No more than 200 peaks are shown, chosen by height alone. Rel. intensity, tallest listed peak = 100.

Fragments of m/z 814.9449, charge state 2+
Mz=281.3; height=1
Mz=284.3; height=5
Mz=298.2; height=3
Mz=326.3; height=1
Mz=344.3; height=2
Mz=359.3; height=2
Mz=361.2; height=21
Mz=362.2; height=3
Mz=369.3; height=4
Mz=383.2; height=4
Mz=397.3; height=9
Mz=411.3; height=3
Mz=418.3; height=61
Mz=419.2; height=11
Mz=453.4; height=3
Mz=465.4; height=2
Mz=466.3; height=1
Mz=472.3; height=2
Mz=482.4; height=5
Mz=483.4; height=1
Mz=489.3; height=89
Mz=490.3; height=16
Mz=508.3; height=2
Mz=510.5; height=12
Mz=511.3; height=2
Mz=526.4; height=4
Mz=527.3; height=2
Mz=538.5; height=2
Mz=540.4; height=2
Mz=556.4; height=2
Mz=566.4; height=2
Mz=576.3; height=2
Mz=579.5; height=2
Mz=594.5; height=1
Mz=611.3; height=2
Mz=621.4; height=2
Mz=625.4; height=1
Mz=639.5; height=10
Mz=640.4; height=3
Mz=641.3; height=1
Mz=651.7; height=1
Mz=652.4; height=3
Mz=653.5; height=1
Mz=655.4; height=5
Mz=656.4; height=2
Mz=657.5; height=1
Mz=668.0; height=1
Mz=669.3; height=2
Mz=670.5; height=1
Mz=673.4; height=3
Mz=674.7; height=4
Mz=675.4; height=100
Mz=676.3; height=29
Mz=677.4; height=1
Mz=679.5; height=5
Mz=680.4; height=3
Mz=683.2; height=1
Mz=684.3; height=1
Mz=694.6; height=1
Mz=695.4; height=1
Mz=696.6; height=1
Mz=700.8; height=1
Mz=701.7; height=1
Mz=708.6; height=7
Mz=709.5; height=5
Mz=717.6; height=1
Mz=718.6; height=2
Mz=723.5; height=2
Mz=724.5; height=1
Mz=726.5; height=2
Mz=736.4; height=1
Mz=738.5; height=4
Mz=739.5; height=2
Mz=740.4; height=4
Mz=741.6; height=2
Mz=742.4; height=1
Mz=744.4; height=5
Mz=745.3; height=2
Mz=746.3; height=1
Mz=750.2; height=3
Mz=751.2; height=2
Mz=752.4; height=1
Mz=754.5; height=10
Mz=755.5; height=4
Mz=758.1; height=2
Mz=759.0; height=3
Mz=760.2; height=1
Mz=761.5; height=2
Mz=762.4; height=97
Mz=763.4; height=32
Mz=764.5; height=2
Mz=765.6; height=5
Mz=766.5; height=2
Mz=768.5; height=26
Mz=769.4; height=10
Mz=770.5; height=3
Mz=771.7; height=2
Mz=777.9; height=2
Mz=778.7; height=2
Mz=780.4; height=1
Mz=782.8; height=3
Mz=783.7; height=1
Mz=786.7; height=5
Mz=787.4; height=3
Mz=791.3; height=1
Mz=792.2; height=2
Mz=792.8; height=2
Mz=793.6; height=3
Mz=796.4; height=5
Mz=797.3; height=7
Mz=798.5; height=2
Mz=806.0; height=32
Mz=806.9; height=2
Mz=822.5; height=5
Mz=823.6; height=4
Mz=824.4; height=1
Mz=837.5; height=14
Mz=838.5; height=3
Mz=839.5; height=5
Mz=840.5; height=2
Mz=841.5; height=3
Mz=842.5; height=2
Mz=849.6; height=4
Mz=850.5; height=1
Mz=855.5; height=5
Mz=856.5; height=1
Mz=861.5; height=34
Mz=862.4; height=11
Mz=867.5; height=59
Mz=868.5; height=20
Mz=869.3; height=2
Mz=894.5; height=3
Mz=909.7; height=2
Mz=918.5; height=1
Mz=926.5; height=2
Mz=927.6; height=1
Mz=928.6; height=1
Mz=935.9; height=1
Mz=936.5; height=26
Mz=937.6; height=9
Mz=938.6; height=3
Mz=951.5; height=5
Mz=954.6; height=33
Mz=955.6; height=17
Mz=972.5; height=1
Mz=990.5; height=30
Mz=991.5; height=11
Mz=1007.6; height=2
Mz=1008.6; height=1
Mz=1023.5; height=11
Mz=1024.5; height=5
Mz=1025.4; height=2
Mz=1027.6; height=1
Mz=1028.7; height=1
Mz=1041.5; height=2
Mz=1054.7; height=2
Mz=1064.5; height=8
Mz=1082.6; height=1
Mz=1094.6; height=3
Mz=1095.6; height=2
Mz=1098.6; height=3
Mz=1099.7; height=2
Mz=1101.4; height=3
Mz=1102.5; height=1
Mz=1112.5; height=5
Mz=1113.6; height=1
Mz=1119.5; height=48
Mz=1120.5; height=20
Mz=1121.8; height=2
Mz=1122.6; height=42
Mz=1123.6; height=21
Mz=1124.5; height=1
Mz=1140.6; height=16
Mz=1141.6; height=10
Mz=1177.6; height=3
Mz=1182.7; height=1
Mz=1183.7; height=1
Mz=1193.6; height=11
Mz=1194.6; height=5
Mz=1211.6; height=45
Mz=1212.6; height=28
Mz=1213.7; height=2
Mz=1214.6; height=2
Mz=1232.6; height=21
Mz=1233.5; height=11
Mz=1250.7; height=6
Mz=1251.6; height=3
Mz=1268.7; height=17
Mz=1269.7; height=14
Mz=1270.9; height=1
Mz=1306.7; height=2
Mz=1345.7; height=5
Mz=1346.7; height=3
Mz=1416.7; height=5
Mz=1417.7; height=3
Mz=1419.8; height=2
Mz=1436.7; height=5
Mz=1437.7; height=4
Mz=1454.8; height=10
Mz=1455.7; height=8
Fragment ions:
675.4 → y5
762.4 → y6
489.3 → y4
418.3 → y3
867.5 → b8
1119.5 → y9
1211.6 → b11
1122.6 → b10-H2O
861.5 → y7
954.6 → b9
763.4 → y6 isotope
806.0 → p-H2O^2
990.5 → y8
676.3 → y5 isotope
1212.6 → b11 isotope
768.5 → b7
936.5 → b9-H2O
1123.6 → b10-H2O isotope
1232.6 → y10
361.2 → y2
868.5 → b8 isotope
1120.5 → y9 isotope
1268.7 → b12
955.6 → b9 isotope
1140.6 → b10
490.3 → y4 isotope
1269.7 → b12 isotope
510.5 → b5
1193.6 → b11-H2O
419.2 → y3 isotope
862.4 → y7 isotope
991.5 → y8 isotope
1233.5 → y10 isotope
769.4 → b7 isotope
1141.6 → b10 isotope
1454.8 → b13
639.5 → b6
397.3 → b4
937.6 → b9-H2O isotope
1455.7 → b13 isotope
1250.7 → b12-H2O
1194.6 → b11-H2O isotope
482.4 → a5
284.3 → b3
1436.7 → b13-H2O
744.4 → y6-H2O
839.5 → a8
1345.7 → y11
1416.7 → y12
369.3 → a4
1437.7 → b13-H2O isotope
849.6 → b8-H2O
740.4 → a7
640.4 → b6 isotope
1251.6 → b12-H2O isotope
673.4 → y11^2
362.2 → y2 isotope
1417.7 → y12 isotope
1346.7 → y11 isotope
926.5 → a9
511.3 → b5 isotope
621.4 → b6-H2O
850.5 → b8-H2O isotope
Top candidate: VLALLEEVSWAGWR
How sure: confident
Modifications: none | Precursor mass error: +1.9 ppm | Intensity explained: 78% | Bond coverage: 12 of 13

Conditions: Conditions of this sample: run type: standard; material: synthetic tryptic peptide pool. These are CID spectra acquired on Orbitrap Fusion ETD. MS2 resolution: low (0.5 m/z tolerance). The peptides are synthetic standards.